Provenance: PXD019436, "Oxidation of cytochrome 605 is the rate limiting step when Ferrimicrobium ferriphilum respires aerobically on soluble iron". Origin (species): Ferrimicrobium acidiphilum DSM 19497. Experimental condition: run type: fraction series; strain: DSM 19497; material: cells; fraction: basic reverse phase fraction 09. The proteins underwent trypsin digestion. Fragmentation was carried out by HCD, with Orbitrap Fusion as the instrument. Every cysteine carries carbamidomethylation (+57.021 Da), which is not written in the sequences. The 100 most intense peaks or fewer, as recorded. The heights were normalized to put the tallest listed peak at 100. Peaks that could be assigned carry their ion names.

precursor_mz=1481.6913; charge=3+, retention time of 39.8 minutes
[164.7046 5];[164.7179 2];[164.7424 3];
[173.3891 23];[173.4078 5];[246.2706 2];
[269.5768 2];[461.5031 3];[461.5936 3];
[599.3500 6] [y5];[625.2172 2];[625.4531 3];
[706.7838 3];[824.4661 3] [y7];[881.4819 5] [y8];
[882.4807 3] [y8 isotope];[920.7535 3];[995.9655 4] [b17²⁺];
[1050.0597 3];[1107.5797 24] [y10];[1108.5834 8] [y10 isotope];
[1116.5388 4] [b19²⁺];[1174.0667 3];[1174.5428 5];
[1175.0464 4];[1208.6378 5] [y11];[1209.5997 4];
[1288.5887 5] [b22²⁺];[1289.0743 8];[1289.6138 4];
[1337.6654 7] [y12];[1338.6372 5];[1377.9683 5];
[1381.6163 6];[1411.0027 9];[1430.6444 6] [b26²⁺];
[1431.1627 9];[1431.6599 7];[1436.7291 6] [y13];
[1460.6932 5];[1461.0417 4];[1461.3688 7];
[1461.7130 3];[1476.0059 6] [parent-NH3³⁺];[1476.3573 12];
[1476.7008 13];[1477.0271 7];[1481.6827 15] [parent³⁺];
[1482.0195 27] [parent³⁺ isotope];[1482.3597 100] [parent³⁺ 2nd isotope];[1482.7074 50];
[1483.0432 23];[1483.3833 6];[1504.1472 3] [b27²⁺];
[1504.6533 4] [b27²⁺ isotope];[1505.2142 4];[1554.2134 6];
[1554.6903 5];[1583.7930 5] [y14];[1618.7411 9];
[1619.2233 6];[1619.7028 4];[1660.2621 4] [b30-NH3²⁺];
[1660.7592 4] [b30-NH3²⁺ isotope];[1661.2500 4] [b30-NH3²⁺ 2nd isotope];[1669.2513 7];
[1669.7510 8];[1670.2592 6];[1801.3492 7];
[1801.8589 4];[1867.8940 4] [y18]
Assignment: VDVGWSEAPEAHHWELFLQDNDGGAVM(ox)VETPEGPQPVEVR (fairly high)
Modified residues: oxidation on M27; Matched intensity: 45%; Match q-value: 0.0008; Protein: Uncharacterized protein (FEAC_01460, A0A0D8FYK0); Location: 15-54; Taxon: Ferrimicrobium acidiphilum; Neutral mass: 4442.052 Da